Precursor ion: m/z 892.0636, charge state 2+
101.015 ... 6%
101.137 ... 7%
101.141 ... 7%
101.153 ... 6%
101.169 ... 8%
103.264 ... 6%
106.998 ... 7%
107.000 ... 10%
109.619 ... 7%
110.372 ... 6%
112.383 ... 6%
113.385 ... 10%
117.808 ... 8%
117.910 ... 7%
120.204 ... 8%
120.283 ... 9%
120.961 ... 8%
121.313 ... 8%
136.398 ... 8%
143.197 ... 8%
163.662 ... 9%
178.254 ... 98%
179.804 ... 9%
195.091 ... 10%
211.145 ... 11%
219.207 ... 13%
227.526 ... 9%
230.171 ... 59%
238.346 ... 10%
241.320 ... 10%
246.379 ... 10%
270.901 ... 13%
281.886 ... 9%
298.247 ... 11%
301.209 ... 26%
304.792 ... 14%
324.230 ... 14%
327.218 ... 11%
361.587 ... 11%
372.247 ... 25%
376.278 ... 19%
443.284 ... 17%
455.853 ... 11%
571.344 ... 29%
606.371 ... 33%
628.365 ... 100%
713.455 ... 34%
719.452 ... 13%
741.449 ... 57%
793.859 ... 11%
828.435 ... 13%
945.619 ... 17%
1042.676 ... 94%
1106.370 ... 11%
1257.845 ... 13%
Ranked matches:
1. [+229.1629]-AAAQGIPLLLTEK[+229.1629]	0.99
Molecular formula: C76[13C]8H145N17[15N]2O22; Monoisotopic mass: 1782.1021 Da; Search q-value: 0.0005; Organism: Desulfitobacterium hafniense; Cleavage: one end was not made by the enzyme; Residues the ladder does not order: T11-E12
Annotated peaks:
376.278: y(1)
606.371: y(3)
719.452: y(4)
945.619: y(6)
1042.676: y(7)
301.209: b(1)
372.247: b(2)
443.284: b(3)
571.344: b(4)
628.365: b(5)
741.449: b(6)
713.455: a(6)
211.145: int IP
324.230: int IPL
230.171: tag ion

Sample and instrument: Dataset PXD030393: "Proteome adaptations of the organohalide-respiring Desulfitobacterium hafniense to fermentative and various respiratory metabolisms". In terms of species, the sample is from Desulfitobacterium hafniense DCB-2. Sample conditions: strain: DCB-2; material: cells; extract: OFF-Gel peptide fraction; fraction: 06. Peptides were produced with trypsin as the protease. Fragment spectra were generated by HCD and measured on Orbitrap Fusion Lumos.